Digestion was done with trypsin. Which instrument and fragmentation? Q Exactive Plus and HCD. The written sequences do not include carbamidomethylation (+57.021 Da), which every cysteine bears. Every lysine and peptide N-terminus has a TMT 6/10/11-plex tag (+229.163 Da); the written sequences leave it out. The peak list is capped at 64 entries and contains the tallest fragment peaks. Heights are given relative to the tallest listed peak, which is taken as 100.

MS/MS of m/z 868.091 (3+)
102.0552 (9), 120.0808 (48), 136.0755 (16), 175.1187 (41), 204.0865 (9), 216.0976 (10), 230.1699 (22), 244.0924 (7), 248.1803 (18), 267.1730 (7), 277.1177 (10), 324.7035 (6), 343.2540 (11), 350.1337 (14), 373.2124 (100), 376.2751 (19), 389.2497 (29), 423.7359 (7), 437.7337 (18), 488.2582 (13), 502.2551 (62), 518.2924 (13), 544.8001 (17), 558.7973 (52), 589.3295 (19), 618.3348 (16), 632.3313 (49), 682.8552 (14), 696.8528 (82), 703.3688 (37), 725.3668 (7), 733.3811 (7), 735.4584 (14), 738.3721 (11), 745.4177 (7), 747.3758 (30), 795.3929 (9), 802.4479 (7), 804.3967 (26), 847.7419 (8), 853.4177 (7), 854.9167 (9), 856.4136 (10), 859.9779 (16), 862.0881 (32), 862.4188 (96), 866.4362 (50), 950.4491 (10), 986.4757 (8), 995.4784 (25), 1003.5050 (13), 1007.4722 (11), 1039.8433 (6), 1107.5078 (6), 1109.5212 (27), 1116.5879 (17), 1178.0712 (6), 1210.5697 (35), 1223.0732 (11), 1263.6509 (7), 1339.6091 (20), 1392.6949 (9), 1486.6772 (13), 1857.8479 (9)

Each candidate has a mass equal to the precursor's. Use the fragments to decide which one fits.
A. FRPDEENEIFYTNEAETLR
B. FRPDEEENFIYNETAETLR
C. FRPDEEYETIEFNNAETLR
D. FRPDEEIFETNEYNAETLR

Final answer: D, FRPDEEIFETNEYNAETLR. Matched fragment ions of the b and y series: 13 for A, 13 for B, 15 for C and 29 for D.

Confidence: firm, 99%
Peak labels:
y1 +R	175.1187
y3 +TL	389.2497
y4 +E	518.2924
y5 +A	589.3295
y6 +N	703.3688
y7 +Y	866.4362
y8 +E	995.4784
y9 +N	1109.5212
y10 +T	1210.5697
y11 +E	1339.6091
y12 +F	1486.6772
y15 +EEI	1857.8479
b2++ +FR	267.1730
b4 +PD	745.4177
b4++	373.2124
b5++ +E	437.7337
b6 +E	1003.5050
b6++	502.2551
b7 +I	1116.5879
b7++	558.7973
b8 +F	1263.6509
b8++	632.3313
b9 +E	1392.6949
b9++	696.8528
b10++ +T	747.3758
b11++ +N	804.3967
b13++ +EY	950.4491
b14++ +N	1007.4722
b16++ +AE	1107.5078
b6-NH3	986.4757
b10-H2O++	738.3721
b11-H2O++	795.3929
precursor-H2O+++	862.0881
precursor-NH3+++	862.4188
TN internal	216.0976
NE internal	244.0924
FE internal	277.1177
immonium E	102.0552
immonium F	120.0808
immonium Y	136.0755
tag ion	230.1699